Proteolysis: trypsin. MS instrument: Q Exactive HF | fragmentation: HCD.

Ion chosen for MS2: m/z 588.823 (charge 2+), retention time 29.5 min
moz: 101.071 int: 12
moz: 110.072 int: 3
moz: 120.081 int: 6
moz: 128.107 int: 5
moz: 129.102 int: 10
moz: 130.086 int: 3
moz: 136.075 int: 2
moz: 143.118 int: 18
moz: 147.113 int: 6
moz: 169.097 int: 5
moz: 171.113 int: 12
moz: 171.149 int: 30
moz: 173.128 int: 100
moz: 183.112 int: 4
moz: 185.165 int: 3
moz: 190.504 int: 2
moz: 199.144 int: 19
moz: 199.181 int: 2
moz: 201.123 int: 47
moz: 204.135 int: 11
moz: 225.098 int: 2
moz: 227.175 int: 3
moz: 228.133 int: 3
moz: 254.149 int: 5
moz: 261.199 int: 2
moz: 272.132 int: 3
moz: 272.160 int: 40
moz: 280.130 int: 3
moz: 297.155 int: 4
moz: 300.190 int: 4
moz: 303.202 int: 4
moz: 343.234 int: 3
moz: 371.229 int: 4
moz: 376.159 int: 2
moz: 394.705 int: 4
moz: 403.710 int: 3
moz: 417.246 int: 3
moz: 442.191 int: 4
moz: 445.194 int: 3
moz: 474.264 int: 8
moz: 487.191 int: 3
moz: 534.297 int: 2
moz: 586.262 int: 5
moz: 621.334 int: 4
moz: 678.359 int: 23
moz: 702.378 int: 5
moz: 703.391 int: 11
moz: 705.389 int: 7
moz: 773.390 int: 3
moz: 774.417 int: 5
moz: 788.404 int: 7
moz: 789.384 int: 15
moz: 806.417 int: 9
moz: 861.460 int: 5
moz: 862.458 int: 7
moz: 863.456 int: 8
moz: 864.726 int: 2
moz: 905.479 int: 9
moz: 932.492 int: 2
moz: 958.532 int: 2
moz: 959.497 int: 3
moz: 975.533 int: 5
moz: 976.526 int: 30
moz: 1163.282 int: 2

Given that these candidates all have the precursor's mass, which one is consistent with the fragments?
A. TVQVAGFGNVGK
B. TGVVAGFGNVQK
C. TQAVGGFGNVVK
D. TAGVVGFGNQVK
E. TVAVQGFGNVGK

E
Compare the matched b and y ions: 10 for A, 1 for B, 2 for C, 2 for D and 14 for E.

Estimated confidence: confident
Fragment annotation: imm(Q) at 101.071 | imm(F) at 120.081 | y(1)-H2O+ at 129.102 | y(1)-NH3+ at 130.086 | int(VA-CO) at 143.118 | y(1)+ at 147.113 | int(VA) at 171.113 | a(2)+ at 173.128 | b(2)-H2O+ at 183.112 | b(2)+ at 201.123 | y(2)+ at 204.135 | int(VQ) at 228.133 | b(3)-H2O+ at 254.149 | b(3)+ at 272.160 | y(3)+ at 303.202 | a(4)+ at 343.234 | b(4)+ at 371.229 | int(GFGN) at 376.159 | y(8)++ at 403.710 | y(4)+ at 417.246 | y(5)+ at 474.264 | y(6)+ at 621.334 | y(7)+ at 678.359 | y(8)-NH3+ at 789.384 | y(8)+ at 806.417 | y(9)+ at 905.479 | y(10)-NH3+ at 959.497 | y(10)+ at 976.526